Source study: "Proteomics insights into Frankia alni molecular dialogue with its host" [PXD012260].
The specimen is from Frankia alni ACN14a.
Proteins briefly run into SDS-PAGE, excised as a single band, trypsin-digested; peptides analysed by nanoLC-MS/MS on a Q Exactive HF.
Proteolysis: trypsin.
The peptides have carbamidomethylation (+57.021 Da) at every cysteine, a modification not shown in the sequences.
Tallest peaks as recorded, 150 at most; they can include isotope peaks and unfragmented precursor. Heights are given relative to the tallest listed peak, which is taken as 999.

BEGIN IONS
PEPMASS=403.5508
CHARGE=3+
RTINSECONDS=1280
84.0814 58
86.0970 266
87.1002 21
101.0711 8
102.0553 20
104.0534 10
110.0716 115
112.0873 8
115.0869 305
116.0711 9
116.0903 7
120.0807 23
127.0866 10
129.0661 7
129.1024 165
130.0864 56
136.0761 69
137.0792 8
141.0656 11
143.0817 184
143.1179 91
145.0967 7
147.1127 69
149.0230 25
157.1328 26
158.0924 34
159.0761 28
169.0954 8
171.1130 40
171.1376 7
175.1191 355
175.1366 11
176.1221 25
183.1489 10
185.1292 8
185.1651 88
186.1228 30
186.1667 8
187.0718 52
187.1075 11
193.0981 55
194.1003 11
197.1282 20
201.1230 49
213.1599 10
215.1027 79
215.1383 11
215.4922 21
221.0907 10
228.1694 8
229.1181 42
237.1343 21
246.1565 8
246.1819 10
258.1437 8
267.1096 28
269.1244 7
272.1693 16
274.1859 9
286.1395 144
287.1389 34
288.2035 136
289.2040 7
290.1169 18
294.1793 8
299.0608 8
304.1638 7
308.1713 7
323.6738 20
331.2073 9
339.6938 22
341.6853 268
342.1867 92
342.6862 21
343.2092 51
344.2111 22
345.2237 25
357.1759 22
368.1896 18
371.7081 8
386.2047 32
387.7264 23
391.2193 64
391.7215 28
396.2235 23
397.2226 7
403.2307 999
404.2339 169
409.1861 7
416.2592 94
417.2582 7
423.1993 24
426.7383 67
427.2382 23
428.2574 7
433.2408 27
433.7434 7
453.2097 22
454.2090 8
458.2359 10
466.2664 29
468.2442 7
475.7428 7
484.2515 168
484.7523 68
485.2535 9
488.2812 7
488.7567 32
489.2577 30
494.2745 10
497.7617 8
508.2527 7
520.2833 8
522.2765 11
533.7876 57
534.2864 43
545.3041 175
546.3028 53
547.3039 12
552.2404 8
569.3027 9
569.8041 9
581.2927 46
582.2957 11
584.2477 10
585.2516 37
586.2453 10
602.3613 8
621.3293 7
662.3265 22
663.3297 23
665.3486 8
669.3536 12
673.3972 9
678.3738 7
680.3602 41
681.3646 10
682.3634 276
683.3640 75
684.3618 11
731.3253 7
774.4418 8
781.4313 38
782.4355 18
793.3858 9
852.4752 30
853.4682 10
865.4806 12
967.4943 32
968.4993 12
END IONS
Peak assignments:
| m/z | ion |
|---|---|
| 102.06 | E immonium |
| 110.07 | H immonium |
| 112.09 | R-NH3 immonium |
| 115.09 | a2 |
| 116.09 | a2 13C |
| 143.08 | b2 |
| 143.12 | int(AV-CO) |
| 158.09 | y1-NH3 |
| 159.08 | int(DA-CO) |
| 171.11 | int(AV) |
| 175.12 | y1 |
| 176.12 | y1 13C |
| 187.07 | int(DA) |
| 187.11 | int(VD-CO) |
| 215.10 | int(VD) |
| 237.13 | int(VH) |
| 267.11 | int(HE) |
| 274.19 | y2 |
| 286.14 | int(AVD) |
| 308.17 | int(AVH) |
| 341.69 | y6++ |
| 342.19 | y6++ 13C |
| 342.69 | y6++ 13C2 |
| 345.22 | y3 |
| 357.18 | b4 |
| 391.22 | y7++ |
| 391.72 | y7++ 13C |
| 409.19 | int(HEAA) |
| 416.26 | y4 |
| 423.20 | int(DAVH) |
| 426.74 | y8++ |
| 427.24 | y8++ 13C |
| 475.74 | y9-NH3++ |
| 484.25 | y9++ |
| 484.75 | y9++ 13C |
| 485.25 | y9++ 13C2 |
| 533.79 | y10++ |
| 534.29 | y10++ 13C |
| 545.30 | y5 |
| 546.30 | y5 13C |
| 547.30 | y5 13C2 |
| 569.30 | y11++ |
| 569.80 | y11++ 13C |
| 682.36 | y6 |
| 683.36 | y6 13C |
| 684.36 | y6 13C2 |
| 781.43 | y7 |
| 782.44 | y7 13C |
| 793.39 | b8 |
| 852.48 | y8 |
| 967.49 | y9 |
| 968.50 | y9 13C |
Sequence: AAVDAVHEAAVR (99%)
Modified residues: none
Chemical formula: C51H85N17O17
Error: -0.3 ppm
Bond coverage: 11 of 11
From protein: Glyoxalase family protein (FRAAL1293, Q0RR68)
Protein positions: 76-87
Species: Frankia alni